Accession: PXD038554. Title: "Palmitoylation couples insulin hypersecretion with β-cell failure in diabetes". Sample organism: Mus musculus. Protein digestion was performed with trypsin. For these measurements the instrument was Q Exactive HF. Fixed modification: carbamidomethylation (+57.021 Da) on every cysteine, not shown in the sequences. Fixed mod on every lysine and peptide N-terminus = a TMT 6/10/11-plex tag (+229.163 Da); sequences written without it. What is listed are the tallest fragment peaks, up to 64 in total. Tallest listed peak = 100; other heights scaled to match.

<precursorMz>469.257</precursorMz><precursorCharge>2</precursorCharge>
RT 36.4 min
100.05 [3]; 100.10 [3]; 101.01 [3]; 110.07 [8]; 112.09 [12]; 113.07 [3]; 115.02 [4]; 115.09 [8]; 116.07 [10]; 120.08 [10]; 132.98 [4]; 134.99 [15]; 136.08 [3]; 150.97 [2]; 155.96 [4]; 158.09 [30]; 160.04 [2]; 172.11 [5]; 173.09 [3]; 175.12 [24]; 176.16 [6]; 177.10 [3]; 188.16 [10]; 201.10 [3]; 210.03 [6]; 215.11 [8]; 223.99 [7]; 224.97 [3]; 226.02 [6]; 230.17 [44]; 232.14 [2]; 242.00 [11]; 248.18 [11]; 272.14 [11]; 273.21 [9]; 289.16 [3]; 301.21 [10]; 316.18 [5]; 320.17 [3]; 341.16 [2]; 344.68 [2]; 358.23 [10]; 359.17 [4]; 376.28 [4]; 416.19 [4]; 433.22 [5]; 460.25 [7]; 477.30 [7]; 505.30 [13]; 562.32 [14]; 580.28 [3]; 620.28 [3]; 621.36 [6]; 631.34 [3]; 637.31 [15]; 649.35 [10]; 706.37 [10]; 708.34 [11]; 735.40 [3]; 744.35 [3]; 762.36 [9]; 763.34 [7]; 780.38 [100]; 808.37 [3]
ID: AGGFSGGR
Confidence: low, 50%
Close rivals: AGFGSGGR (low, 50%)
Measured neutral mass: 936.499 Da
Peak labels (first sequence): 175.12 y1 | 232.14 y2 | 289.16 y3 | 580.28 y6 | 637.31 y7 | 301.21 b1 | 358.23 b2 | 562.32 b4 | 649.35 b5 | 706.37 b6 | 158.09 y1-NH3 | 215.11 y2-NH3 | 272.14 y3-NH3 | 359.17 y4-NH3 | 620.28 y7-NH3 | 631.34 b5-H2O | 273.21 a1 | 621.36 a5 | 460.25 p-H2O^2 | 112.09 R-NH3 immonium | 120.08 F immonium | 230.17 whole tag